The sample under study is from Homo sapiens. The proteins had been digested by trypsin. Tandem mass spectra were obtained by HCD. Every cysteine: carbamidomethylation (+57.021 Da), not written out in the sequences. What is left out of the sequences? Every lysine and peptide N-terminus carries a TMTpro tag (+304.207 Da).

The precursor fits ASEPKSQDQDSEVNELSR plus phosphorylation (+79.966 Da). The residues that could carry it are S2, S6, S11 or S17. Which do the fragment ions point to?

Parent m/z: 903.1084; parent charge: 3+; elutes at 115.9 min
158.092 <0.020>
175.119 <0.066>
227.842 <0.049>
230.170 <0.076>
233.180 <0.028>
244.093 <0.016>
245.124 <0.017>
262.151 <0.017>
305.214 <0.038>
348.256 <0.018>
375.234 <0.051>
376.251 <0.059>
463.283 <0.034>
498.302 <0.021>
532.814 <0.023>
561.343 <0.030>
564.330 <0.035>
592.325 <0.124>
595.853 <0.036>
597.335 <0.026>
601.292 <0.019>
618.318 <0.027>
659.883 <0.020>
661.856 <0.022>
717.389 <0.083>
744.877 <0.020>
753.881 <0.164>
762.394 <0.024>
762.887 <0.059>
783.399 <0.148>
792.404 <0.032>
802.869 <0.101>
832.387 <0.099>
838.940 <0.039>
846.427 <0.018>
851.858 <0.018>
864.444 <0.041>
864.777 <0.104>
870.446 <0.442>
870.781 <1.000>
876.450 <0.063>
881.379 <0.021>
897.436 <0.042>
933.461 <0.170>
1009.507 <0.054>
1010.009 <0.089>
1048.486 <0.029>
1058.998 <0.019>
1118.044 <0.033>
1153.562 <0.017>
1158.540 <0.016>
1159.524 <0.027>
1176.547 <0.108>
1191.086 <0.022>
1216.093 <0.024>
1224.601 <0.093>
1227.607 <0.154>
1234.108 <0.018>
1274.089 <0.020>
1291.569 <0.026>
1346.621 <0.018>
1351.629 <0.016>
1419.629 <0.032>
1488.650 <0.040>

It sits on S6: ASEPKS[Phospho]QDQDSEVNELSR. Judged by b2 at 463.283 and b5++ at 561.343, the fit is to S6 and not to S2. Localization to S6 is in line with y8 at 933.461, y10 at 1176.547 and y12 at 1419.629; localization to S11 is not. The signal assigned to y3 at 375.234, y8 at 933.461 and y10 at 1176.547 is compatible with S6 and not with S17.

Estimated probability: 99%
Peak identities:
mz,ion
870.781,prec-H3PO4+++ 13C
870.446,prec-H3PO4+++
933.461,y8
592.325,b3
1176.547,y10
1010.009,y15-H3PO4++ 13C
717.389,y6
175.119,y1
376.251,b1
1009.507,y15-H3PO4++
375.234,y3
897.436,prec-NH3+++
1488.650,y13-H3PO4
838.940,b10-H3PO4++
305.214,tag ion
595.853,b6-H3PO4++
564.330,a3
463.283,b2
1118.044,b15-H3PO4++
1419.629,y12
561.343,b5++
1048.486,y9
1159.524,y10-NH3
618.318,y5
1291.569,y11
659.883,b7-H3PO4++
158.092,y1-NH3
601.292,y5-NH3
348.256,a1
846.427,y7
262.151,y2
245.124,y2-NH3
1158.540,y10-H2O